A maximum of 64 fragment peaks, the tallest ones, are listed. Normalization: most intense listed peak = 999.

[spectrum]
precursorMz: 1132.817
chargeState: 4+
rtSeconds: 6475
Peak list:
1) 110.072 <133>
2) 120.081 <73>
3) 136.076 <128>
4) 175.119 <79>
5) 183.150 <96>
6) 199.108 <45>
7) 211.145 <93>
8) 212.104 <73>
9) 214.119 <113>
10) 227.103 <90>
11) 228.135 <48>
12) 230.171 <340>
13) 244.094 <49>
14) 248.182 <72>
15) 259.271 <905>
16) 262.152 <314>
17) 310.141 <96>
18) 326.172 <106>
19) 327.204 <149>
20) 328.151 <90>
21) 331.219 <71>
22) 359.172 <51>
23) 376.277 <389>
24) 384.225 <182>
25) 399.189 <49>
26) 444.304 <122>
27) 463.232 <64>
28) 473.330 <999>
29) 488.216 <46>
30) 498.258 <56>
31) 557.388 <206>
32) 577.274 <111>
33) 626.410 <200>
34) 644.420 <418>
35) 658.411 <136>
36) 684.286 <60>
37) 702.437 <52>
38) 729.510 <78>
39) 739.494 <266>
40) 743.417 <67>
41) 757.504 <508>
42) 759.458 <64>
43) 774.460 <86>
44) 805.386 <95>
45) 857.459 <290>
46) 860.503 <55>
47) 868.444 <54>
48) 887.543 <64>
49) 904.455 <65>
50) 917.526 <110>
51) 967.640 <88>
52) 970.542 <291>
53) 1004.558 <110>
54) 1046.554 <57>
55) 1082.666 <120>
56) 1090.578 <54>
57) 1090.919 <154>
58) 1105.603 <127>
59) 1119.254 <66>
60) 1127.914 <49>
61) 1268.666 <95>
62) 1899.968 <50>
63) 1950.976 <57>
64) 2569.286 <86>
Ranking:
  [TMT6plex]-TILSLPLDENDEGNPETAVTAENLAYM[Oxidation]IYTSGTTGQPK[TMT6plex] - 90%
Mods: a TMT 6/10/11-plex tag on the N-terminus, oxidation on M27 and a TMT 6/10/11-plex tag on K38 | Chemical formula: C191[13C]8H317N45[15N]2O70S | Calculated mass: 4527.2620 Da | Backbone bonds with an ion: 16 of 37 | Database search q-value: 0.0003 | Protein's organism: Bacillus subtilis
Ions assigned:
136.08  imm Y
183.15  int. LP-CO
199.11  int. PE-CO
211.15  int. LP
212.10  int. NP
227.10  int. PE
228.14  int. NL
230.17  intact tag
244.09  int. EN
310.14  int. PET-H2O
326.17  int. PLD
328.15  int. PET
331.22  b1
376.28  y1
399.19  int. PETA
444.30  b2
473.33  y2
498.26  int. PETAV
557.39  b3
626.41  b4-H2O
644.42  b4
658.41  y4
684.29  int. PLDEND
729.51  a5
739.49  b5-H2O
757.50  b5
759.46  y5
860.50  y6
917.53  y7
967.64  b7
1004.56  y8
1082.67  b8
1105.60  y9
1268.67  y10

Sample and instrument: Sample origin: Bacillus subtilis PY79. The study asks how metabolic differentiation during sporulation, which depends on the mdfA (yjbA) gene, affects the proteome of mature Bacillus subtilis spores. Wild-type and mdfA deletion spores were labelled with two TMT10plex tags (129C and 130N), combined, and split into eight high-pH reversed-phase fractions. Sample details: strain: PY79; material: mature spores; extract: high pH reversed-phase peptide fraction; fraction: 4. Proteins were digested with trypsin. These spectra were measured on Orbitrap Fusion.